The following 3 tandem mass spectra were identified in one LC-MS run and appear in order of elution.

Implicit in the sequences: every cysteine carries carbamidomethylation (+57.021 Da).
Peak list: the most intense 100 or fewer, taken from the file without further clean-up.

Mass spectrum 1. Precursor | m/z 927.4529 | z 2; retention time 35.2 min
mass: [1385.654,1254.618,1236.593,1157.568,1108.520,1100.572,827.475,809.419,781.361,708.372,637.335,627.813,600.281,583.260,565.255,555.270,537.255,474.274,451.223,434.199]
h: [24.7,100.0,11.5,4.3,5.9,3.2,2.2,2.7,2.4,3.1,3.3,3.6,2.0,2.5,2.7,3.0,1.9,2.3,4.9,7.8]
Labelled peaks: y_4+ at 474.27, y_5+ at 637.34, y_6+ at 708.37, y_7+ at 809.42, y_11+ at 1157.57, y_12+ at 1254.62, y_12++ at 627.81, y_13+ at 1385.65, b_6+ at 600.28, b_6-NH3+ at 583.26
Potential peptides:
1) NGPSLMPGGSFTAYNNVK (highly likely, 90%)

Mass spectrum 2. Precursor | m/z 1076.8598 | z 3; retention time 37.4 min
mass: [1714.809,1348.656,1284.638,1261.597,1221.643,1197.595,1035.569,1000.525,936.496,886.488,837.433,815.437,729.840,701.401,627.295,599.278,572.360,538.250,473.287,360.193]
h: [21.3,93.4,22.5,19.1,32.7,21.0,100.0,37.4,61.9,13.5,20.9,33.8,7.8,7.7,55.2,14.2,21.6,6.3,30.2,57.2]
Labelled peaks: y_3+ at 360.19, y_4+ at 473.29, y_5+ at 572.36, y_6+ at 701.40, y_7+ at 815.44, y_8+ at 886.49, y_9+ at 1000.53, y_11+ at 1261.60, y_12+ at 1348.66, b_5+ at 627.30, b_7+ at 837.43, b_8+ at 936.50, b_9+ at 1035.57, b_10+ at 1221.64, y_12-CH4SO+ at 1284.64, y_13-H2O++ at 729.84
Potential peptides:
1) LNDHFPLVVWQTGSGTQSNM(+15.99)NANEVIANR (highly likely, 90%)

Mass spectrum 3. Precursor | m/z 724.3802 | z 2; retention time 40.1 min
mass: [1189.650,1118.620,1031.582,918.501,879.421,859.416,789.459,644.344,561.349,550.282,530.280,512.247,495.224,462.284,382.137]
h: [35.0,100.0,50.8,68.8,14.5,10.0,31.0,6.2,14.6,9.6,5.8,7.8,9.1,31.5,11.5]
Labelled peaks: y_4+ at 462.28, y_5+ at 561.35, y_7+ at 789.46, y_8+ at 918.50, y_9+ at 1031.58, y_10+ at 1118.62, y_11+ at 1189.65, b_6-H2O+ at 512.25
Potential peptides:
1) SGNASLEEVVMALK (highly likely, 90%)

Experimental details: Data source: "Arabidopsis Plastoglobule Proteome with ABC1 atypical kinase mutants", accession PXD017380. The sample was prepared from Arabidopsis thaliana. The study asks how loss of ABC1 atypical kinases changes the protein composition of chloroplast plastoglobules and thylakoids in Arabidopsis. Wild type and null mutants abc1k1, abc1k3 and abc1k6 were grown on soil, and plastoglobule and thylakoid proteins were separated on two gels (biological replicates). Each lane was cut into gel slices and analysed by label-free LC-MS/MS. The sample: strain: Col-0; time: 2.5 weeks growth; medium: soil, 16 hour photoperiod. The peptides result from digestion with trypsin. Acquired on Q Exactive.